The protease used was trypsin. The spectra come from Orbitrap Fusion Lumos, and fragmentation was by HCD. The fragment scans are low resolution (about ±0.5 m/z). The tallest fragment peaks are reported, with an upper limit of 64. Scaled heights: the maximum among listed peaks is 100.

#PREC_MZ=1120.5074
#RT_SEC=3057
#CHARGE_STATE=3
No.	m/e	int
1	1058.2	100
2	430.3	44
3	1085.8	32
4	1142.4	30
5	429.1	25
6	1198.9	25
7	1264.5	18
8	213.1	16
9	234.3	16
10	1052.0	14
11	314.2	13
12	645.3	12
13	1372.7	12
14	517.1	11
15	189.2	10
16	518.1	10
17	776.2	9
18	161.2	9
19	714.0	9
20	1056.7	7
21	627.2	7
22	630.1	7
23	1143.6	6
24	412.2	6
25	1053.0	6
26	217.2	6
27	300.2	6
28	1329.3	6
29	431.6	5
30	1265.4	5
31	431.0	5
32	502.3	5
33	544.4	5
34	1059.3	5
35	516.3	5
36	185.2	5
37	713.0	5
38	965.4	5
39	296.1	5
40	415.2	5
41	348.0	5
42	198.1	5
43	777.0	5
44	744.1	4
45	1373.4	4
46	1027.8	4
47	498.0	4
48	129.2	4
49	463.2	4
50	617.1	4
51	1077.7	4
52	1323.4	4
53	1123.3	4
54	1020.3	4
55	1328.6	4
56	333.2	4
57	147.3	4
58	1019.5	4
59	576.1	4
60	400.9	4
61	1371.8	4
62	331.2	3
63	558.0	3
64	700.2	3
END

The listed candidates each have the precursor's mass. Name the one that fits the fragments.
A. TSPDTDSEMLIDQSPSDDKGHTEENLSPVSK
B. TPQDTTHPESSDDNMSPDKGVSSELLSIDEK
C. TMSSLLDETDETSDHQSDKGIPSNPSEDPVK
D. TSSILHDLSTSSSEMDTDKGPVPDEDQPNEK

(A)

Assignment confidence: 99%
Fragment assignments: 147.3 y(1) | 234.3 y(2) | 333.2 y(3) | 430.3 y(4) | 517.1 y(5) | 1085.8 y(20) 2+ | 1142.4 y(21) 2+ | 1198.9 y(22) 2+ | 1264.5 y(23) 2+ | 1328.6 y(24) 2+ | 1058.2 y(29) 3+ | 189.2 b(2) | 502.3 b(5) | 129.2 y(1)-H2O | 217.2 y(2)-NH3 | 161.2 a(2)